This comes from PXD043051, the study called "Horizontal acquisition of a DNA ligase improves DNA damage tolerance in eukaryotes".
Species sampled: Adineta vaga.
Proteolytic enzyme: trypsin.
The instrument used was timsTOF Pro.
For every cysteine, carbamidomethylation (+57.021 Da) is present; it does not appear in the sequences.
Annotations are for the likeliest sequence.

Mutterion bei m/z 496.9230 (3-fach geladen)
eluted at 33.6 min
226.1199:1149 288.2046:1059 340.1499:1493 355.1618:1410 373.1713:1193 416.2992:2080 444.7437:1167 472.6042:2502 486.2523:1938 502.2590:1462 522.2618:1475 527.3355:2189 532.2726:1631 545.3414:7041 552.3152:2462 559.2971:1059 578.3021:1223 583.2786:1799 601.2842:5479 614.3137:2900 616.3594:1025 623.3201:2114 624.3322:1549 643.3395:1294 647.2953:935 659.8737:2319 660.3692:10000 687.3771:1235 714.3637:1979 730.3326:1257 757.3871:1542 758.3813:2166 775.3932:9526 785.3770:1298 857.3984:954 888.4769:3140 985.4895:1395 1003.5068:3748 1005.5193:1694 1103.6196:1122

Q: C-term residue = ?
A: Lysine [K].

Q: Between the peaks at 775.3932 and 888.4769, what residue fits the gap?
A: The residue mass of leucine or isoleucine (L/I) is 113.0841, which matches the gap of 113.0837.

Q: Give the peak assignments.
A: 416.30 -> y3, 545.34 -> y4, 660.37 -> y5, 775.39 -> y6, 888.48 -> y7, 444.74 -> y7²⁺, 1003.51 -> y8, 502.26 -> y8²⁺, 623.32 -> y10²⁺, 687.38 -> y11²⁺, 373.17 -> b3, 486.25 -> b4, 601.28 -> b5, 714.36 -> b6, 527.34 -> y4-H2O, 643.34 -> y5-NH3, 757.39 -> y6-H2O, 985.49 -> y8-H2O, 614.31 -> y10-H2O²⁺, 226.12 -> b2-H2O, 355.16 -> b3-H2O, 583.28 -> b5-H2O

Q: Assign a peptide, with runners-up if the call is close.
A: DKEIDLDDELRK [firm, 99%]

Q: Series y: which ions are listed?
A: y3, y4, y5, y6, y7, y8, y10 and y11.

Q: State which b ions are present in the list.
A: b3, b4, b5 and b6.

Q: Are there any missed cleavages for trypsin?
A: Yes; the enzyme missed 2, after K2 and R11.

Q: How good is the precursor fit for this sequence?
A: The expected m/z is 496.9229, making the error +0.3 ppm.